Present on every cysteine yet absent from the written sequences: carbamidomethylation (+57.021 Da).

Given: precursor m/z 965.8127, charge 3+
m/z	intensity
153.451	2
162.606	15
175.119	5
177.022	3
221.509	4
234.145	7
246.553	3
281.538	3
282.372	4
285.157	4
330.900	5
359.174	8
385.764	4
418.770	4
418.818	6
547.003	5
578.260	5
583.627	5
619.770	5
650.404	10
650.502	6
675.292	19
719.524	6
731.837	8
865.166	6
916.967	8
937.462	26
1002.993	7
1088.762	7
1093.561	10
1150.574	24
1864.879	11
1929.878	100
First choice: NMITGTSQADCAVLIVAGGVGEFEAGISK (tentative)
Annotated peaks:
153.451	2	unassigned
162.606	15	unassigned
175.119	5	unassigned
177.022	3	unassigned
221.509	4	unassigned
234.145	7	y2
246.553	3	unassigned
281.538	3	unassigned
282.372	4	unassigned
285.157	4	int(VAGG)
330.900	5	unassigned
359.174	8	b3
385.764	4	unassigned
418.770	4	unassigned
418.818	6	unassigned
547.003	5	unassigned
578.260	5	unassigned
583.627	5	unassigned
619.770	5	unassigned
650.404	10	unassigned
650.502	6	unassigned
675.292	19	unassigned
719.524	6	unassigned
731.837	8	unassigned
865.166	6	unassigned
916.967	8	unassigned
937.462	26	y9
1002.993	7	unassigned
1088.762	7	unassigned
1093.561	10	y11
1150.574	24	y12
1864.879	11	unassigned
1929.878	100	unassigned

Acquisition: Sampled organism(s): Carassius carassius. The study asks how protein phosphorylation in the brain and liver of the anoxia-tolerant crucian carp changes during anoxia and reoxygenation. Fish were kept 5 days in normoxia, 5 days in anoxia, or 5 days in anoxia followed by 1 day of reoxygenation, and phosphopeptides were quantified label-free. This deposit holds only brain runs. Sample conditions: material: brain; extract: phosphopeptides (TiO2 enrichment). Protease used: trypsin. The peptides were measured on Q Exactive.